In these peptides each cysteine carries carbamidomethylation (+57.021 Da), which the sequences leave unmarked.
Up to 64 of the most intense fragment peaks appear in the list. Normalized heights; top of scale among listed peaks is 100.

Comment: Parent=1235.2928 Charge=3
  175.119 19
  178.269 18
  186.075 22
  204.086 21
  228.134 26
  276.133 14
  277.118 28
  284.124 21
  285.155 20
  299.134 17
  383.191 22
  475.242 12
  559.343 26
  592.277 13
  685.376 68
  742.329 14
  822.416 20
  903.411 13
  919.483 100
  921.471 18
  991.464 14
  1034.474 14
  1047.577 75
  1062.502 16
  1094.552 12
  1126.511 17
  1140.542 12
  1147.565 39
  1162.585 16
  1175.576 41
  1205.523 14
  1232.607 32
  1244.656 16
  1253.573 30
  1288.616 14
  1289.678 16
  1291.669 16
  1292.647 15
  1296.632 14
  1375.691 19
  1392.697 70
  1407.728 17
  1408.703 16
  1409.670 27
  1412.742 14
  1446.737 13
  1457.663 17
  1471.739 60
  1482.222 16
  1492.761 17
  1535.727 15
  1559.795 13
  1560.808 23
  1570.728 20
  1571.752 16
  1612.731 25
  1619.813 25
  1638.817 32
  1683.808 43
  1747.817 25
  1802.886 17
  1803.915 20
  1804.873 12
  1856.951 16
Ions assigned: 919.48 y7, 1047.58 y8, 1392.70 y11, 685.38 y5, 1147.57 b21-H2O^2, 1638.82 y13, 277.12 b2, 383.19 internal-PEVG, 284.12 internal-PAD, 1570.73 b14, 175.12 y1, 1375.69 y11-NH3, 1457.66 b13, 1291.67 y10, 475.24 y3
Best match: FEFPEVGDQGHTIIPADVIFVTEDKPHPIYHR (90%)
Molecular formula: C172H251N43O49; Theoretical neutral mass: 3702.8471 Da; Intensity explained: 37%; Protein: J domain-containing protein (g.23900, A0A1B6F5N3); Position in protein: 185-216

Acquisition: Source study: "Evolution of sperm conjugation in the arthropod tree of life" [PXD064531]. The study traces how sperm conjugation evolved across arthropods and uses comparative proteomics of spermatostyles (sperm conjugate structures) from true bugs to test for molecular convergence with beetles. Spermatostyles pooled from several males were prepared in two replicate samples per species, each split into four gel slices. Sample conditions: organism: Cuerna striata; material: spermatostyles (pooled from several males); extract: SDS-PAGE gel slice, in-gel tryptic digest; fraction: gel slice 3. The proteins underwent trypsin digestion. Mass spectrometer: Orbitrap Fusion Lumos.